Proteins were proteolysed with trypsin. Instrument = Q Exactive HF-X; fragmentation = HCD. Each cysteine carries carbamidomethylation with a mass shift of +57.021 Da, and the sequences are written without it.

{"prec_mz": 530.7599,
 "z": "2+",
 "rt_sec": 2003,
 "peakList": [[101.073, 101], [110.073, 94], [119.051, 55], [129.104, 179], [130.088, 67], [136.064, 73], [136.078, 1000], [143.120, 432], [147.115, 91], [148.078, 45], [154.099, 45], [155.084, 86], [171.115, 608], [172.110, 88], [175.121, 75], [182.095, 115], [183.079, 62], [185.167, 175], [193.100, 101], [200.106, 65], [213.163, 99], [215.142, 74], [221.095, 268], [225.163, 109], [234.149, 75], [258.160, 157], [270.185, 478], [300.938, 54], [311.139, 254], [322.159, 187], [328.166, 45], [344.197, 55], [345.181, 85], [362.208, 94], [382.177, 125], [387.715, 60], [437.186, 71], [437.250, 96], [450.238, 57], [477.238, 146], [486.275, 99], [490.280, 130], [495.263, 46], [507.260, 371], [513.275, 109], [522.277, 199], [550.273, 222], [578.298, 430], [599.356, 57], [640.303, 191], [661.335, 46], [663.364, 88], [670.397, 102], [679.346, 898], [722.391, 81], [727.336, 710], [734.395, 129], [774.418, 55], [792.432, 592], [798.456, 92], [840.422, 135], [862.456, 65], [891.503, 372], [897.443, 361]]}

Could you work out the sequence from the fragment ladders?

The precursor appears at m/z 530.7599 with charge 2+; its neutral mass is 1059.505 Da.

y ladder from the C-terminus, baseline water + proton = 19.018:
y1 147.115: +128.097 = K
y2 234.149: +87.034 = S
y3 362.208: +128.059 = Q
y4 477.238: +115.030 = D
y5 640.303: +163.065 = Y
y6 727.336: +87.033 = S
y7 840.422: +113.086 = L/I
y8 897.443: +57.021 = G
Remainder from the last y ion to MH+: 163.07 = Y

We match the spectrum to YGISYDQSK, calculated mass 1059.487 Da. The ladders do not distinguish L from I.

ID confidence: firm, 99%
Assignments:
imm Y 136.08
y6 727.34
y8 897.44
b2 221.10
y5 640.30
y1-H2O 129.10
y4 477.24
y7 840.42
imm Q 101.07
a2 193.10
y3 362.21
y1 147.12
y3-NH3 345.18
y2 234.15
y1-NH3 130.09
y3-H2O 344.20
Apparently also in the isolation window: QAQAILDM[Oxidation]R (2+, m/z 531.28): y1 175.12, b2 200.11, y2 322.16, b3 328.17, y3 437.19, y4 550.27, y5 663.36, y6 734.40, y7 862.46